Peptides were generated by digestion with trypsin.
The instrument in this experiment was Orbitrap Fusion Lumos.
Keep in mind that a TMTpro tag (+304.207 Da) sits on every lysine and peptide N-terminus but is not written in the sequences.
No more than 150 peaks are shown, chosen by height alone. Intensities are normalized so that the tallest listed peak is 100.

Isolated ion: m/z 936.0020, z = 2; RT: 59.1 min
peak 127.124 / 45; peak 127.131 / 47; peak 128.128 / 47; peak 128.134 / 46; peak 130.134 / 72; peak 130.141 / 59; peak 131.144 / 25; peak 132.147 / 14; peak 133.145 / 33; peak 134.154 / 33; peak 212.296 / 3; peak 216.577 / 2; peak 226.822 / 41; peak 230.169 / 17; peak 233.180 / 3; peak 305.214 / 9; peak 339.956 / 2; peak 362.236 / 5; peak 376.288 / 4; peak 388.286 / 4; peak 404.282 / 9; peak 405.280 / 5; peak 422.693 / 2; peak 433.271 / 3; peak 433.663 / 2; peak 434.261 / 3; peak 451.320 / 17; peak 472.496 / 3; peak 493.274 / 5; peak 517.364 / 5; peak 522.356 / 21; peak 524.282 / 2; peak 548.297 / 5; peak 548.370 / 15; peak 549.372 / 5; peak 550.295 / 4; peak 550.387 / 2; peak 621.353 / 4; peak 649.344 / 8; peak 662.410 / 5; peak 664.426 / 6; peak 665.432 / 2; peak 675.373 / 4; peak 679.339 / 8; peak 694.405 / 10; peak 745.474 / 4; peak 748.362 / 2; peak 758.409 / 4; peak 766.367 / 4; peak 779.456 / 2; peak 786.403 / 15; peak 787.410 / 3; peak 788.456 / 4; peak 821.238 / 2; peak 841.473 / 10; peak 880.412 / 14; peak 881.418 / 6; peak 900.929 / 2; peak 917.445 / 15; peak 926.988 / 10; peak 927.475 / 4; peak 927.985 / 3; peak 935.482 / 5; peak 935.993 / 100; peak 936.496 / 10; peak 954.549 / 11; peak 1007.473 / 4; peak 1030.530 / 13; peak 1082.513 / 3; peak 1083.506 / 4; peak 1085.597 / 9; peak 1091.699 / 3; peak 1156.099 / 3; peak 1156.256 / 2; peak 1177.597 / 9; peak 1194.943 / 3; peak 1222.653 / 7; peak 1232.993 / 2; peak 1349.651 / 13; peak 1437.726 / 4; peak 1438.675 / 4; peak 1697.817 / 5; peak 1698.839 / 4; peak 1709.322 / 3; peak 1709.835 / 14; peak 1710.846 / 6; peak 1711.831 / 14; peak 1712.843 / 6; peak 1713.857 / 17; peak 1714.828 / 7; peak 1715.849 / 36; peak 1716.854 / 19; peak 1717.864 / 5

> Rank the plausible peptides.
ENTHMLFGDAK
Posterior probability: 0.99

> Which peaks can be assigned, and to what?
mz,ion
127.12,tag reporter
127.13,tag reporter
128.13,tag reporter
128.13,tag reporter
130.13,tag reporter
130.14,tag reporter
131.14,tag reporter
132.15,tag reporter
133.15,tag reporter
134.15,tag reporter
305.21,cleaved tag
434.26,b1
451.32,y1
522.36,y2
548.30,b2
621.35,a3
649.34,b3
694.41,y4
758.41,a4
786.40,b4
787.41,b4 iso1
841.47,y5
917.45,b5
926.99,p-H2O^2
954.55,y6
1030.53,b6
1085.60,y7
1177.60,b7
1222.65,y8
1349.65,b9

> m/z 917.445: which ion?
The peak at m/z 917.445 is the ion b5, which here means the first 5 residues (ENTHM), charge 1+.

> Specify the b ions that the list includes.
b1, b2, b3, b4, b5, b6, b7 and b9.

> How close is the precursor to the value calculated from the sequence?
The calculated m/z comes out at 936.0025, for an error of -0.5 ppm.